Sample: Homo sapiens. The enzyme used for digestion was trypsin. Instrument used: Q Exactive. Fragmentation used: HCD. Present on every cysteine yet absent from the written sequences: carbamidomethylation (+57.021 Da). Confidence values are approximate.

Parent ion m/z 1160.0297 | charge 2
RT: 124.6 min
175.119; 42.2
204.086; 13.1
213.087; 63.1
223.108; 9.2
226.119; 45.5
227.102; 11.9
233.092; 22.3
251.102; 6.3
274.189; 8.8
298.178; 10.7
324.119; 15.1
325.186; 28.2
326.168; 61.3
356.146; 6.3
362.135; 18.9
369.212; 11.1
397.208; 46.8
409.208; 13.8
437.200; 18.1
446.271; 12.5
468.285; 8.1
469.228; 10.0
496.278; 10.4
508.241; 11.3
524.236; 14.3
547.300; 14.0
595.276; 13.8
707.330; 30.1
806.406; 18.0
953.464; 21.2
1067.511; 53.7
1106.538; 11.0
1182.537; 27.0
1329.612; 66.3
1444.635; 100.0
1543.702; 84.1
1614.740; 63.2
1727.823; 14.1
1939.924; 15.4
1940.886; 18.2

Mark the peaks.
{"y1": 175.119, "int PD": 213.087, "a2": 223.108, "int EP": 227.102, "b2-H2O": 233.092, "b2": 251.102, "y2": 274.189, "int PDL": 326.168, "b3-H2O": 362.135, "int PDLA": 397.208, "int PDLAV": 496.278, "y4": 547.300, "y5": 707.330, "y6": 806.406, "y7": 953.464, "y8": 1067.511, "y9": 1182.537, "y10": 1329.612, "y11": 1444.635, "y12": 1543.702, "y13": 1614.740, "y14": 1727.823}

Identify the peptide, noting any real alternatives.
YSEPDLAVDFDNFVCCLVR
Confidence: 99%
Not ruled out: nothing close

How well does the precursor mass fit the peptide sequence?
Theoretical m/z 1160.0247; mass error +4.3 ppm.

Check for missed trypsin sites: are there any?
Missed cleavages: none.